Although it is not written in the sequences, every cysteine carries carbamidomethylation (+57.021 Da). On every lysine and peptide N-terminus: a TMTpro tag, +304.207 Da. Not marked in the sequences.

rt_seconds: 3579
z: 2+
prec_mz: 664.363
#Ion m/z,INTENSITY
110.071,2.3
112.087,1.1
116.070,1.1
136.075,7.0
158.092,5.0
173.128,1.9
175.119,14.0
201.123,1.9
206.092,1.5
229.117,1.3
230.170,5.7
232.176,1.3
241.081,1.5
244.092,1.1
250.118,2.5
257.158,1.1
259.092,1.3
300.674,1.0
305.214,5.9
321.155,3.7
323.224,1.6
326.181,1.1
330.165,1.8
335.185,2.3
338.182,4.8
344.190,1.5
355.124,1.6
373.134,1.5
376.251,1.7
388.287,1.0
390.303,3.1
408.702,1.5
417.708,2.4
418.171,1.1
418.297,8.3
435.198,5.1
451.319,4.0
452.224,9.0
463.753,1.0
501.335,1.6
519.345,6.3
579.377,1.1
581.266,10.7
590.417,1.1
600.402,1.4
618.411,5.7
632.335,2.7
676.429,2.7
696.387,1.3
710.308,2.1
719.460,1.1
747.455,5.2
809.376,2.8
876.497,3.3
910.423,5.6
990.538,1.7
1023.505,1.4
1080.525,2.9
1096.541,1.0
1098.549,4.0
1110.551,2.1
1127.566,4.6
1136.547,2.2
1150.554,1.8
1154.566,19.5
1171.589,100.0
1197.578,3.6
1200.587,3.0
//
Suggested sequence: LTVEENYR
Assignment confidence: confident, 99%
PTMs: only the fixed ones
Formula: C52[13C]7H95N13[15N]2O19
Intensity explained: 38%
Backbone bonds with an ion: 7 of 7
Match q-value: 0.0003
Protein: Melanoma inhibitory activity protein 2 (Mia2, Q91ZV0)
Species: Mus musculus
Order not fixed by the main ion series: none
Peak assignments: {"112.09": "Imm-R-NH3", "136.08": "Imm-Y", "158.09": "y1-NH3", "175.12": "y1", "305.21": "tag ion", "321.16": "y2-NH3", "330.17": "internal-TVE", "338.18": "y2", "355.12": "internal-EEN-H2O", "373.13": "internal-EEN", "390.30": "a1", "418.30": "b1", "435.20": "y3-NH3", "452.22": "y3", "501.34": "b2-H2O", "519.35": "b2", "581.27": "y4", "590.42": "a3", "600.40": "b3-H2O", "618.41": "b3", "710.31": "y5", "719.46": "a4", "747.46": "b4", "809.38": "y6", "876.50": "b5", "910.42": "y7", "990.54": "b6"}

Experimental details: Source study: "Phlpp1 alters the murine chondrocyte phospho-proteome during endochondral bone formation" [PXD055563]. The sample derives from Mus musculus. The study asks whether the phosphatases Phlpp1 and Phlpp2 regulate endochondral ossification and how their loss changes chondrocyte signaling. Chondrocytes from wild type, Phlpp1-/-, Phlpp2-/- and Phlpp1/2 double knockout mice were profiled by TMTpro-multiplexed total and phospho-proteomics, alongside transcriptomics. Conditions of this sample: material: chondrocytes; extract: total protein (unenriched); fraction: 10. Protein digestion was performed with trypsin. Data acquired on Orbitrap Fusion Lumos.